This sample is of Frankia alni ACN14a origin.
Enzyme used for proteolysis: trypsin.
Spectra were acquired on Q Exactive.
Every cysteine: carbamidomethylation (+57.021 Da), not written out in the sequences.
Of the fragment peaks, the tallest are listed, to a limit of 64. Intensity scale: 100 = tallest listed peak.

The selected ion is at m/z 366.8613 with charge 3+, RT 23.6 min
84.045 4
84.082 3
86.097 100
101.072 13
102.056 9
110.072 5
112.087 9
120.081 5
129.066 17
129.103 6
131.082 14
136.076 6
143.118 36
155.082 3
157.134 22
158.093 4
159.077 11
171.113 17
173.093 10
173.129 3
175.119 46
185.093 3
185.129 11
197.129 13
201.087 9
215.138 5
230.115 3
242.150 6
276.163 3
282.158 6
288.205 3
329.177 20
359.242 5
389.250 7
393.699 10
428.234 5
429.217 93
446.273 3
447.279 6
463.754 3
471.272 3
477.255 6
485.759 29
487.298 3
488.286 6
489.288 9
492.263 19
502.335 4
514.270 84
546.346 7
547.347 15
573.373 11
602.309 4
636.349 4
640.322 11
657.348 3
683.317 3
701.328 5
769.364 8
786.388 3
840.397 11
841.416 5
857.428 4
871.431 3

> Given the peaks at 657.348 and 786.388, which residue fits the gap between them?
The peaks are 129.040 apart, matching glutamate (E) with residue mass 129.043.

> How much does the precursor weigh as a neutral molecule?
1097.562 Da. Working: subtract the proton mass 1.00728 from the m/z, then multiply by 3.

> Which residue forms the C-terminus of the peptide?
Residue: arginine (R).

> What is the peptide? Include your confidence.
AGIAEYYRR
How sure: 99%
Also possible: none found

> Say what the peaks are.
84.045 Imm-E-H2O, 86.097 Imm-L/I, 101.072 a2, 102.056 Imm-E, 112.087 Imm-R-NH3, 129.066 b2, 136.076 Imm-Y, 143.118 internal GI-CO, 157.134 internal IA-CO, 158.093 y1-NH3, 171.113 internal GI, 173.093 internal AE-CO, 175.119 y1, 185.129 internal IA, 201.087 internal AE, 242.150 b3, 329.177 y4++, 393.699 y5++, 429.217 y6++, 477.255 y3-NH3, 485.759 y7++, 514.270 y8++, 640.322 y4-NH3, 657.348 y4, 769.364 y5-NH3, 786.388 y5, 840.397 y6-NH3, 857.428 y6
Probably mixed in: SAALLTR, 2+, precursor 366.22. Ions: 159.077 b2, 230.115 b3, 389.250 y3, 502.335 y4, 573.373 y5